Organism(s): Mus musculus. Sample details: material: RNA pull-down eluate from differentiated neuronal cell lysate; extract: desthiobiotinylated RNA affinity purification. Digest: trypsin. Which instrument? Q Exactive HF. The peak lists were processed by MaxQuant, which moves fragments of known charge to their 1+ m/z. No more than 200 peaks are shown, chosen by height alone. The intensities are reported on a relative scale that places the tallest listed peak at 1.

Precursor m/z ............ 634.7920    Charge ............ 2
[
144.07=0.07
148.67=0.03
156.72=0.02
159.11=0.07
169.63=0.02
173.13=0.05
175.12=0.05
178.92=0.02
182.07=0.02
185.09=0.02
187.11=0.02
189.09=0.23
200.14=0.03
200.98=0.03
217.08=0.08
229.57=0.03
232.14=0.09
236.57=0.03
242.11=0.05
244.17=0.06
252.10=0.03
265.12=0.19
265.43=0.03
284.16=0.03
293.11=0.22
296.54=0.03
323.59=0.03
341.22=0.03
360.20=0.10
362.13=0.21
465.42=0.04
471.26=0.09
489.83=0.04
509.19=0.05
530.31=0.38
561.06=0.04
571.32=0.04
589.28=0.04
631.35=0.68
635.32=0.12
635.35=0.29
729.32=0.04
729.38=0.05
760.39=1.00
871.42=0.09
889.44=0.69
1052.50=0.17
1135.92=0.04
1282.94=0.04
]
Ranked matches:
1) DTYEETGLQGR (confidence 0.99)
Mods: none
Chemical formula: C52H81N15O22
Calculated monoisotopic mass: 1267.5681 Da
Precursor mass error: +1.1 ppm
Matched intensity: 73%
Source protein: Ribonuclease P protein subunit p40 (Rpp40, Q8R1F9)
Position in protein: 122-132
Taxon: Mus musculus
Observed mass: 1267.569 Da
Order taken from the database: D1-T2, G7-L8
Peak identities:
175.12	y(1)
232.14	y(2)
360.20	y(3)
530.31	y(5)
631.35	y(6)
760.39	y(7)
889.44	y(8)
1052.50	y(9)
217.08	b(2)
509.19	b(4)
871.42	y(8)-18
362.13	b(3)-18
189.09	a(2)
265.12	int TY
293.11	int YE